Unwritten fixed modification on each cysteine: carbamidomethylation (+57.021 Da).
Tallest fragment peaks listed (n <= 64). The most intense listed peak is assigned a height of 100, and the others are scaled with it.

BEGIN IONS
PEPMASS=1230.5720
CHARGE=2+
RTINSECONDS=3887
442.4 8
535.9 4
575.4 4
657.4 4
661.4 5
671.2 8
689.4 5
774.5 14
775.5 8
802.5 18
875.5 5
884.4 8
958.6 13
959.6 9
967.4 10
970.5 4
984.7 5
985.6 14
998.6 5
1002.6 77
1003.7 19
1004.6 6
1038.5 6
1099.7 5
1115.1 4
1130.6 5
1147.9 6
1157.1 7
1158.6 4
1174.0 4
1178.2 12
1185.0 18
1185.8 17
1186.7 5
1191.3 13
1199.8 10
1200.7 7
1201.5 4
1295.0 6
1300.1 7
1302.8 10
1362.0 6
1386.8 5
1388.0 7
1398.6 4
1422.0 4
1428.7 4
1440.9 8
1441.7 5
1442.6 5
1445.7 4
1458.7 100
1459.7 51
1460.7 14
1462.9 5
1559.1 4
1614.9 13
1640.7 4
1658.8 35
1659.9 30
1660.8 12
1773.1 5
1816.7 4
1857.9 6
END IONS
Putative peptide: [Formyl]-RQECSIPVCGQDQVTVAMTPR
Posterior probability: 0.40
Other possibilities: none
Observed mass: 2459.129 Da
Assignments:
| m/z | ion |
|---|---|
| 1458.7 | b12 |
| 1002.6 | y9 |
| 1459.7 | b12 iso1 |
| 1658.8 | y15 |
| 1659.9 | y15 iso1 |
| 1003.7 | y9 iso1 |
| 802.5 | b6 |
| 985.6 | y9-NH3 |
| 774.5 | a6 |
| 1302.8 | y12 |
| 671.2 | b5-H2O |
| 442.4 | b3 |
| 775.5 | y7 |
| 1857.9 | a16 |
| 1462.9 | y13 |
| 984.7 | y9-H2O |
| 689.4 | b5 |
| 998.6 | b8 |
| 1130.6 | a9 |
| 1099.7 | y10-H2O |
| 661.4 | a5 |
| 657.4 | y6-NH3 |
| 575.4 | y5 |
| 1158.6 | b9 |

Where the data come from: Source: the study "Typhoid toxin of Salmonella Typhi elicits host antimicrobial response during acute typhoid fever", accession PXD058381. Material from Homo sapiens was analysed. Plasma immunodepleted of 14 abundant proteins (MARS-14), acetone precipitated, S-Trap trypsin digestion; nanoLC (125 min gradient, C18) on Orbitrap Elite, label-free quantification with MaxQuant. Experimental condition: material: blood plasma, immunodepleted of 14 abundant proteins. The digestion used trypsin. Acquisition details: instrument LTQ Orbitrap Elite, fragmentation CID. The fragment scans are low resolution (about ±0.5 m/z).